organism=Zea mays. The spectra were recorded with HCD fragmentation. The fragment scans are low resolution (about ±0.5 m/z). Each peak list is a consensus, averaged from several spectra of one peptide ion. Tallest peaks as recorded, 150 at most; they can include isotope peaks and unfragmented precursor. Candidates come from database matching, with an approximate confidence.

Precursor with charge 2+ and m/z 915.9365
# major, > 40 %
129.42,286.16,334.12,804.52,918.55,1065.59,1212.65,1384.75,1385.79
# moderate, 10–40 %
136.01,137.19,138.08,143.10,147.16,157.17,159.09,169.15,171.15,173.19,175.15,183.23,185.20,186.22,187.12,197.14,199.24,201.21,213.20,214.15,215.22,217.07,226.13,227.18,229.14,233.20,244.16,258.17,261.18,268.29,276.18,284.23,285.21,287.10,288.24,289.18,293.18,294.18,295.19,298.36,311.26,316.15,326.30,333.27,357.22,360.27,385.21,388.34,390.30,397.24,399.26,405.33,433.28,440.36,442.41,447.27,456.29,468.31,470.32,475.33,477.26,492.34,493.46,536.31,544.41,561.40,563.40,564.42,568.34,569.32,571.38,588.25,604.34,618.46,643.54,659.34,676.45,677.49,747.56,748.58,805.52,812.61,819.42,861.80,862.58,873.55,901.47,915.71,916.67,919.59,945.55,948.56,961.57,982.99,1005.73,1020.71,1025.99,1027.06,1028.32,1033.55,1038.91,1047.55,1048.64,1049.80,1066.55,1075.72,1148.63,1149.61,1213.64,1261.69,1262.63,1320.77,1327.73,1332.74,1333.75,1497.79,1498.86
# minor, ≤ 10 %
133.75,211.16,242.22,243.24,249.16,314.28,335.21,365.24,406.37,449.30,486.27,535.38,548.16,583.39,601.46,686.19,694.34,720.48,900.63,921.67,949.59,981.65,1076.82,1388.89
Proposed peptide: DAFLGDFFNGALASETR 99%
PTMs: none; Backbone bonds with an ion: 15 of 16
Fragment ions: 157.17 is y1-18; 159.09 is a2; 169.15 is b2-18; 175.15 is y1; 187.12 is b2; 258.17 is y2-18; 276.18 is y2; 316.15 is b3-18; 334.12 is b3; 405.33 is y3; 447.27 is b4; 475.33 is y4-17; 486.27 is b5-18; 492.34 is y4; 563.40 is y5; 564.42 is y5 M+1; 676.45 is y6; 677.49 is y6 M+1; 747.56 is y7; 804.52 is y8; 805.52 is y8 M+1; 901.47 is y9-17; 918.55 is y9; 919.59 is y9 M+1; 1047.55 is y10-18; 1065.59 is y10; 1212.65 is y11; 1213.64 is y11 M+1; 1327.73 is y12; 1384.75 is y13; 1385.79 is y13 M+1; 1497.79 is y14; 1498.86 is y14 M+1